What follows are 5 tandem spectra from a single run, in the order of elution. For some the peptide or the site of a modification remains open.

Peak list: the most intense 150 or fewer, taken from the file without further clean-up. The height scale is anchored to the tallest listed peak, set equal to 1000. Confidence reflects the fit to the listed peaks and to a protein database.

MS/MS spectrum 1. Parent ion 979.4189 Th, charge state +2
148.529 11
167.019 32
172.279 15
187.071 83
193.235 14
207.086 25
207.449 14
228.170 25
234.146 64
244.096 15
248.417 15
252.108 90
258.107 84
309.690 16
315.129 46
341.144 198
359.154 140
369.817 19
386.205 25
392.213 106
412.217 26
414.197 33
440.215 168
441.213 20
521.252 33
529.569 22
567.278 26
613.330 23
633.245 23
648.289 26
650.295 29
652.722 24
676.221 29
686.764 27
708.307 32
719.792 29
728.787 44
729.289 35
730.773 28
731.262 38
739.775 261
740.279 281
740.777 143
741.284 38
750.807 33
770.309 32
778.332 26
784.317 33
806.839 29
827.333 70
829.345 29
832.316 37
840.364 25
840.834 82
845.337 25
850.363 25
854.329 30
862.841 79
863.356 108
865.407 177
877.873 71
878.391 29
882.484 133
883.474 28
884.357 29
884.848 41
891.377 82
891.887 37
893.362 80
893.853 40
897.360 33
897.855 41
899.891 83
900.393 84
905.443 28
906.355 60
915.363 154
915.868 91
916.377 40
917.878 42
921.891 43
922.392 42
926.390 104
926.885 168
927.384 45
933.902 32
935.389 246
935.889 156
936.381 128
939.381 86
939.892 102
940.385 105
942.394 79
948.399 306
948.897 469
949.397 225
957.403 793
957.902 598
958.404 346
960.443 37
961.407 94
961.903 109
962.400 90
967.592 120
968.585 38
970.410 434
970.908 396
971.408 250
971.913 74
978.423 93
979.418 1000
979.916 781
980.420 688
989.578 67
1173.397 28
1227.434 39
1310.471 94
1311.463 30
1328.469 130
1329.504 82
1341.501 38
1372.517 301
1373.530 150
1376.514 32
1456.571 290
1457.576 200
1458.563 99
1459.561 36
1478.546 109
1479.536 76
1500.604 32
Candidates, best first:
1. DAATVKPTENNEEESASK, carrying a calcium ion in place of two protons (+37.947 Da) at an undetermined site (prob. 0.90)
Fragment matches:
187.071  b2
234.146  y2
258.107  b3
341.144  b4-H2O
359.154  b4
392.213  y4
440.215  b5-H2O
521.252  y5
650.295  y6
686.764  y12²⁺
750.807  y13²⁺
827.333  b15²⁺
854.329  b16-NH3²⁺
862.841  b16²⁺
877.873  y16-NH3²⁺
897.360  b17-H2O²⁺
897.855  b17-NH3²⁺
906.355  b17²⁺
921.891  y17²⁺
922.392  y17²⁺ iso1
970.410  precursor-H2O²⁺
970.908  precursor-H2O²⁺ iso1
971.408  precursor-H2O²⁺ iso2
971.913  precursor-H2O²⁺ iso3
979.418  precursor²⁺
979.916  precursor²⁺ iso1
980.420  precursor²⁺ iso2
1372.517  y12
1373.530  y12 iso1
1500.604  y13

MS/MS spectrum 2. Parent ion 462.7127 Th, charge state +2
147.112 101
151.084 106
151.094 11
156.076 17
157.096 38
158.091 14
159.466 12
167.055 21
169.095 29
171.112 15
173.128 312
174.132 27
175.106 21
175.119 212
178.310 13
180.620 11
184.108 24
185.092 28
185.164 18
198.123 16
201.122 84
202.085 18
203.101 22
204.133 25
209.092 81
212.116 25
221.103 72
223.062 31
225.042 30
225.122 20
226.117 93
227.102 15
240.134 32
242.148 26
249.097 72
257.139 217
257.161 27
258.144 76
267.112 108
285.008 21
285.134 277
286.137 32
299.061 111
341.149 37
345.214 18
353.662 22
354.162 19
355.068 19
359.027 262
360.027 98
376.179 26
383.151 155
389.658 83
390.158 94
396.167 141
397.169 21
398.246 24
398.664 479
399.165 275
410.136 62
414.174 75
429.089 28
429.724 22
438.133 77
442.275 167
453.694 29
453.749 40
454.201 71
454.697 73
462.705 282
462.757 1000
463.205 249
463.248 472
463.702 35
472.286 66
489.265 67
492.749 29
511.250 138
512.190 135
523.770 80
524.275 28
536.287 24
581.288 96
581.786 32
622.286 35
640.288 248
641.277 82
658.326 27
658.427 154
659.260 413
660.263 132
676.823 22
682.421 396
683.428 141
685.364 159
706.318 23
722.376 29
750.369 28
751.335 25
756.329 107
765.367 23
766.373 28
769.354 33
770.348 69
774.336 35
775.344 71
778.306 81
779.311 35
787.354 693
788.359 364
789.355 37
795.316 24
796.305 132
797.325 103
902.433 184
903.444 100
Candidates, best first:
1. HFELGGDK and a sodium ion in place of a proton (+21.982 Da), position not fixed by the fragments (prob. 0.90)
Fragment matches:
147.112  y1
257.139  a2
258.144  a2 iso1
285.134  b2
286.137  b2 iso1
389.658  b7²⁺
396.167  b3-H2O
397.169  b3-H2O iso1
414.174  b3
454.201  precursor-NH3²⁺
511.250  y5
622.286  y6-H2O
640.288  y6
769.354  y7-H2O
778.306  b7
779.311  b7 iso1
787.354  y7
788.359  y7 iso1
789.355  y7 iso2

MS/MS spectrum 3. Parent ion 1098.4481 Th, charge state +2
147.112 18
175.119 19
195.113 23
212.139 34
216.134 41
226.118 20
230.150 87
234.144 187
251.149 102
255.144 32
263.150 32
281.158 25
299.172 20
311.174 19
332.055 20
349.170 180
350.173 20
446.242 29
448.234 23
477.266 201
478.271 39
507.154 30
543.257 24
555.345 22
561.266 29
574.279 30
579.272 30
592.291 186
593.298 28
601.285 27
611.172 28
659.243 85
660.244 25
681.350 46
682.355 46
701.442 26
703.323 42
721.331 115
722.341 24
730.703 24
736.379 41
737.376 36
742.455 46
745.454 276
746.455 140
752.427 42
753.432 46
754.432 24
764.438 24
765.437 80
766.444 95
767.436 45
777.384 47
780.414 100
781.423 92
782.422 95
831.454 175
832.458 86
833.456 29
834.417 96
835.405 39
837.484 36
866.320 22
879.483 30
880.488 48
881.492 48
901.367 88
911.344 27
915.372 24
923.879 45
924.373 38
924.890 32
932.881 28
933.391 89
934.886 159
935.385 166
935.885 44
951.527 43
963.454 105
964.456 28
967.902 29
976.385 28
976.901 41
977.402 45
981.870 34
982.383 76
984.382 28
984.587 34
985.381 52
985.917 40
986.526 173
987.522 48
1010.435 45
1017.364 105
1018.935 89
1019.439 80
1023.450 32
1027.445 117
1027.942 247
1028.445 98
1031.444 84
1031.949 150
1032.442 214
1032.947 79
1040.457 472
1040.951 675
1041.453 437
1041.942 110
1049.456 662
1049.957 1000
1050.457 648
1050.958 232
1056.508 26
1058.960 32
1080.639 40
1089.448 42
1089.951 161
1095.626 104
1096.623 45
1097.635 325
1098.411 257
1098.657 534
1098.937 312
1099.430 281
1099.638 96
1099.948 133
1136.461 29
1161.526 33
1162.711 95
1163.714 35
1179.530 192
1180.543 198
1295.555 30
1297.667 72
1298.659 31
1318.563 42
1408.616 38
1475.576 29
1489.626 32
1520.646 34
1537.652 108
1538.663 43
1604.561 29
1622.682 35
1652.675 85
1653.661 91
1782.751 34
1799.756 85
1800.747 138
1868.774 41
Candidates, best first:
1. KTS(+79.97)FDENDSEELEDKDSK (prob. 0.98)
Theoretical neutral mass: 2194.8791 Da | Order not shown by the fragments: K1-T2, N7-D8, S9-E10
Fragment matches:
147.112  y1
212.139  b2-H2O
216.134  y2-H2O
230.150  b2
234.144  y2
299.172  b3-H3PO4
349.170  y3
350.173  y3 iso1
446.242  b4-H3PO4
477.266  y4
478.271  y4 iso1
561.266  b5-H3PO4
574.279  y5-H2O
592.291  y5
593.298  y5 iso1
659.243  b5
660.244  b5 iso1
703.323  y6-H2O
721.331  y6
722.341  y6 iso1
834.417  y7
915.372  b15-H2O²⁺
932.881  b16-H3PO4²⁺
934.886  y16-H3PO4²⁺
935.385  y16-H3PO4²⁺ iso1
935.885  y16-H3PO4²⁺ iso2
963.454  y8
964.456  y8 iso1
976.385  b17-H3PO4²⁺
981.870  b16²⁺
1017.364  b8
1049.456  precursor-H3PO4²⁺
1049.957  precursor-H3PO4²⁺ iso1
1050.457  precursor-H3PO4²⁺ iso2
1050.958  precursor-H3PO4²⁺ iso3
1089.448  precursor-H2O²⁺
1089.951  precursor-NH3²⁺
1161.526  y10-H2O
1179.530  y10
1180.543  y10 iso1
1408.616  y12
1475.576  b12
1520.646  y13-NH3
1537.652  y13
1538.663  y13 iso1
1652.675  y14
1782.751  y15-NH3
1799.756  y15
1800.747  y15 iso1
1868.774  y16-H3PO4

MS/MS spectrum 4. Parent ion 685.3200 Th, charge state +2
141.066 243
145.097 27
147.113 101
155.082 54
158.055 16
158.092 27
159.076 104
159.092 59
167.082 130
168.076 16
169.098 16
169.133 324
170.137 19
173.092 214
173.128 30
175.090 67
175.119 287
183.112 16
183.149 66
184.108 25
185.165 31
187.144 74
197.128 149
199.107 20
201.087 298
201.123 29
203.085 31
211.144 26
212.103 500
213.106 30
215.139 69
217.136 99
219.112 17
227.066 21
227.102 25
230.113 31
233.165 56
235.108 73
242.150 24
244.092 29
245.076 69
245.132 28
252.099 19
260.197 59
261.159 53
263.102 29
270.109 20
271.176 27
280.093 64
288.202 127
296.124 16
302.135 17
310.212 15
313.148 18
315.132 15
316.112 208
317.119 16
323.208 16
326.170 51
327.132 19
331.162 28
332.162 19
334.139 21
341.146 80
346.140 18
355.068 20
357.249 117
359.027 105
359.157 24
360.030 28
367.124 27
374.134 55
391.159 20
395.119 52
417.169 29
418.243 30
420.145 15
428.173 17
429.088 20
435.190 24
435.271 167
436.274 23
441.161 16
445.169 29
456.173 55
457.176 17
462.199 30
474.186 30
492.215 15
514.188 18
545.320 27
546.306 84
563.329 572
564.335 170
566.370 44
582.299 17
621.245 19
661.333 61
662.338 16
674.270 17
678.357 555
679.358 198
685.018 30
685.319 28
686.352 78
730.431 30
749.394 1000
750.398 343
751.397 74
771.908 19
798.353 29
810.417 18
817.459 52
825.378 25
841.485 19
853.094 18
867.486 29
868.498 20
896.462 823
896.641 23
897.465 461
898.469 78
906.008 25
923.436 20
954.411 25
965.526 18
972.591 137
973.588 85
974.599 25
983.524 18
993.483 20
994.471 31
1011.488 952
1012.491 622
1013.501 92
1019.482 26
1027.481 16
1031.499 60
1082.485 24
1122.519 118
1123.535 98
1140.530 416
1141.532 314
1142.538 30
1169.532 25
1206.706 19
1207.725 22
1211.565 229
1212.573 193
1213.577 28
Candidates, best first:
1. GTAEDFADQFLR (prob. 0.99)
Theoretical neutral mass: 1368.6310 Da | Order not shown by the fragments: G1-T2
Fragment matches:
141.066  b2-H2O
145.097  int(TA-CO)
155.082  int(TA-H2O)
158.092  y1-NH3
159.076  b2
173.092  int(TA)
175.119  y1
201.087  int(AE)
212.103  b3-H2O
213.106  b3-H2O iso1
219.112  int(FA)
227.066  int(ED-H2O)
230.113  b3
233.165  int(FL-CO)
235.108  int(DF-CO)
244.092  int(DQ)
245.076  int(ED)
261.159  int(FL)
263.102  int(DF)
271.176  y2-NH3
288.202  y2
302.135  int(TAE)
315.132  int(ADQ)
316.112  int(AED)
317.119  int(AED) iso1
331.162  a4
334.139  int(DFA)
341.146  b4-H2O
359.157  b4
391.159  int(DQF)
418.243  y3-NH3
435.271  y3
436.274  y3 iso1
456.173  b5-H2O
457.176  b5-H2O iso1
462.199  int(FADQ)
474.186  b5
545.320  y4-H2O
546.306  y4-NH3
563.329  y4
564.335  y4 iso1
621.245  b6
661.333  y5-NH3
662.338  y5-NH3 iso1
678.357  y5
679.358  y5 iso1
685.319  precursor²⁺
749.394  y6
750.398  y6 iso1
751.397  y6 iso2
896.462  y7
897.465  y7 iso1
898.469  y7 iso2
993.483  y8-H2O
1011.488  y8
1012.491  y8 iso1
1013.501  y8 iso2
1122.519  y9-H2O
1140.530  y9
1141.532  y9 iso1
1142.538  y9 iso2
1211.565  y10
1212.573  y10 iso1
1213.577  y10 iso2

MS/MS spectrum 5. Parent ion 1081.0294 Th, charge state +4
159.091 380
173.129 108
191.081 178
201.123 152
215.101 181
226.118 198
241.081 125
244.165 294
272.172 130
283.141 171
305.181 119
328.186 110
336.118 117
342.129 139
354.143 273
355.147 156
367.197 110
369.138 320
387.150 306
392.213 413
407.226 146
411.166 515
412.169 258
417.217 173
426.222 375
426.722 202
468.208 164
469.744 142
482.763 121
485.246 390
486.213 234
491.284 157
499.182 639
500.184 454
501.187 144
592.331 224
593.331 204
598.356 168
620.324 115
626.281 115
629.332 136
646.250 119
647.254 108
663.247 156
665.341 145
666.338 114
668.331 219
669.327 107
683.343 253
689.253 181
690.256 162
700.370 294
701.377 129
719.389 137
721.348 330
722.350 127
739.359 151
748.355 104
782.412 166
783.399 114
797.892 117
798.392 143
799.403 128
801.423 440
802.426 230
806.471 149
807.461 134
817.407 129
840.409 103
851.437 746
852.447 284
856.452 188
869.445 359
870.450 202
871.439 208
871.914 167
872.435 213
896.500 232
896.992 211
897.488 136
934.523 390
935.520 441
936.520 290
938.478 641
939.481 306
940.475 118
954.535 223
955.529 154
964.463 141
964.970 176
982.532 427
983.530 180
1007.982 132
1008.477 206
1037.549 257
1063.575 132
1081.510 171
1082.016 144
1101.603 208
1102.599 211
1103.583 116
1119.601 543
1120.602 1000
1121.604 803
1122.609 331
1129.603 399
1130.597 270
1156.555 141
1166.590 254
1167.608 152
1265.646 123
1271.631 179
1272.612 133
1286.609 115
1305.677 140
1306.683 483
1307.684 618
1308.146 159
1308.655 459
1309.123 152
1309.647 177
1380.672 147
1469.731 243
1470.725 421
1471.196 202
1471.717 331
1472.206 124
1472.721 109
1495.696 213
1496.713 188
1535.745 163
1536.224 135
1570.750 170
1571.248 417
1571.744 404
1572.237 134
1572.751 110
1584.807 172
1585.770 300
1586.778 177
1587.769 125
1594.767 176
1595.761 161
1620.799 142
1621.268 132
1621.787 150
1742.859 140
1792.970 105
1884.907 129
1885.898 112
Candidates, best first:
1. EEQVISLGPQVAEGENVFGVCHIFASFNDTFVHVTDLSGK selected as M+1 (prob. 0.50)
2. EEQVISLGPQVAEGEN(+0.98)VFGVCHIFASFNDTFVHVTDLSGK (prob. 0.05)
The 1 Da shift has two readings: isotope or deamidation.
Fragment matches, taking the likeliest candidate:
241.081  b2-H2O
369.138  b3-H2O
387.150  b3
468.208  b4-H2O
469.744  y9-NH3²⁺
486.213  b4
620.324  y6
668.331  b6-H2O
719.389  y7
856.452  b8
938.478  y9-NH3
939.481  y9-NH3 iso1
1102.599  y10
1470.725  y27²⁺
1570.750  y29²⁺
1571.248  y29²⁺ iso1
1571.744  y29²⁺ iso2
1572.237  y29²⁺ iso3
1884.907  y17
1885.898  y17 iso1

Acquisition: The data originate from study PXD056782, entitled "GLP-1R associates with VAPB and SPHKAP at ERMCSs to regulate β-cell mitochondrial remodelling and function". Source species: Rattus norvegicus. The study asks how the activated GLP-1 receptor in pancreatic beta cells links to mitochondrial remodelling. Anti-FLAG co-immunoprecipitates from rat INS-1 832/3 cells stably expressing SNAP/FLAG-tagged human GLP-1R were analysed by label-free LC-MS/MS to define receptor interactors under vehicle versus brief agonist stimulation. Experimental condition: material: beta cell line (insulinoma cells); extract: anti-FLAG co-immunoprecipitate, on-bead tryptic digest. The protease here was trypsin. The fragmentation method was HCD, and the measurements were made on Q Exactive.